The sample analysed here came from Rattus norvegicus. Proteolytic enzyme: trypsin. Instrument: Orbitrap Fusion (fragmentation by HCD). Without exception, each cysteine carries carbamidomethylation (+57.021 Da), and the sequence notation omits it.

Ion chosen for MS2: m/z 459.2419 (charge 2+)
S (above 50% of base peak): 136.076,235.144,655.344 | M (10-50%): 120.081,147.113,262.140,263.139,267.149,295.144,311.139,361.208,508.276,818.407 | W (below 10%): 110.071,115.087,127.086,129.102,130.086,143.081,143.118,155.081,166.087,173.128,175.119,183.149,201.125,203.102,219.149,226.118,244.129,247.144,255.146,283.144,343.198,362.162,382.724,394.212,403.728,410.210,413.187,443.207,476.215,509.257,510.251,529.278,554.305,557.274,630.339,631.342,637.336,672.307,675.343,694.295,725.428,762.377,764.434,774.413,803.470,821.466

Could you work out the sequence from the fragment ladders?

For precursor m/z 459.2419 and charge 2+: neutral mass 916.469 Da.

y series read C-terminus first; origin at water plus a proton (19.018):
y1 147.113: +128.095 = K
y2 262.140: +115.027 = D
y3 361.208: +99.068 = V
y4 508.276: +147.068 = F
y5 655.344: +147.068 = F
y6 818.407: +163.063 = Y
Beyond the last y ion, up to the whole peptide (MH+): 99.07 = V

Stepping through the b ions from the N-terminus, beginning from a proton (1.007):
b2 263.139: +262.132 = a gap (could be V + Y, in either order)
b3 410.210: +147.071 = F
b4 557.274: +147.064 = F
How far from the last b ion to MH+ minus water? 342.19 = a gap (could be R + W, in either order)

The peptide VYFFVDK is the match, with a theoretical mass of 916.469 Da.

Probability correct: 99%
Matched peaks: 120.081 -> immonium F | 129.102 -> y1-H2O | 130.086 -> y1-NH3 | 136.076 -> immonium Y | 147.113 -> y1 | 219.149 -> internal FV-CO | 235.144 -> a2 | 244.129 -> y2-H2O | 247.144 -> internal FV | 262.140 -> y2 | 263.139 -> b2 | 267.149 -> internal FF-CO | 283.144 -> internal YF-CO | 295.144 -> internal FF | 311.139 -> internal YF | 343.198 -> y3-H2O | 361.208 -> y3 | 394.212 -> internal FFV | 410.210 -> b3 | 508.276 -> y4 | 529.278 -> a4 | 557.274 -> b4 | 637.336 -> y5-H2O | 655.344 -> y5 | 818.407 -> y6